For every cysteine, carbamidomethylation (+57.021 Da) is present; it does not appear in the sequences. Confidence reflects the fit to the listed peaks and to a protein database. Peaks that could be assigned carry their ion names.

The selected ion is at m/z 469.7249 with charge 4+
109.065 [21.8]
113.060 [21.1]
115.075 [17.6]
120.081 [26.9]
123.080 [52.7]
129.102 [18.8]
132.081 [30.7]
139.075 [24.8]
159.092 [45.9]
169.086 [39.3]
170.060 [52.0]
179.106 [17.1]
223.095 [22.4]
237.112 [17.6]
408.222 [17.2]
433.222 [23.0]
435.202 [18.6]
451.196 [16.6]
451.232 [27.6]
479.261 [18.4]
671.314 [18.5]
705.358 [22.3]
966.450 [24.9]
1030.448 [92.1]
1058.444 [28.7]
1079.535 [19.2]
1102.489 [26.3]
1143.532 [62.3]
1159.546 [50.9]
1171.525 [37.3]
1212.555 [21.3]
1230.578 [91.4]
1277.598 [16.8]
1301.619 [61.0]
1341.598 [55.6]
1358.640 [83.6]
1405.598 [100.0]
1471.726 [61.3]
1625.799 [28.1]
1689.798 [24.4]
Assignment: no peptide assigned

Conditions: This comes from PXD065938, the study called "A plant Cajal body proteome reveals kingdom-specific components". Organism of origin: Nicotiana benthamiana. The protein sample was treated with trypsin for digestion. Where isotope peaks gave a fragment's charge, it was converted to its singly charged m/z.